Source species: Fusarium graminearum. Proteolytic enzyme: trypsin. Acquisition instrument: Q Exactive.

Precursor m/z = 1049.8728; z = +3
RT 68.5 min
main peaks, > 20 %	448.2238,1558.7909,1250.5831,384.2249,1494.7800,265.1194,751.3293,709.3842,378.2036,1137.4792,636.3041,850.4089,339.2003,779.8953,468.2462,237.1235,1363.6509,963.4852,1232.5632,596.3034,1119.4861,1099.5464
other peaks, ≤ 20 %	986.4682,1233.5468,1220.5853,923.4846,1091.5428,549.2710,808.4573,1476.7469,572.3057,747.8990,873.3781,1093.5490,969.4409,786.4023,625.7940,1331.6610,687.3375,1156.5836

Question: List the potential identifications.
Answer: TYIIC[Carbamidomethyl]ENDQLLLLPLQEQLVDSTPGM[Oxidation]K
Match probability: 98%
Could also be: none close

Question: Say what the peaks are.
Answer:
| m/z | ion |
|---|---|
| 237.1235 | a2 |
| 265.1194 | b2 |
| 378.2036 | b3 |
| 384.2249 | y4-CH4SO |
| 448.2238 | y4 |
| 468.2462 | int(PLQE) |
| 549.2710 | y5 |
| 572.3057 | y6-CH4SO |
| 596.3034 | int(PLQEQ) |
| 636.3041 | y6 |
| 687.3375 | y7-CH4SO |
| 747.8990 | y14-CH4SO²⁺ |
| 751.3293 | y7 |
| 779.8953 | y14²⁺ |
| 786.4023 | y8-CH4SO |
| 963.4852 | y9 |
| 1091.5428 | y10 |
| 1119.4861 | b9-H2O |
| 1156.5836 | y11-CH4SO |
| 1220.5853 | y11 |
| 1232.5632 | b10-H2O |
| 1233.5468 | b10-NH3 |
| 1250.5831 | b10 |
| 1363.6509 | b11 |
| 1476.7469 | b12 |
| 1494.7800 | y14-CH4SO |
| 1558.7909 | y14 |

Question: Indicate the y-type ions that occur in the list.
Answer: y4, y5, y6, y7, y9, y10, y11 and y14.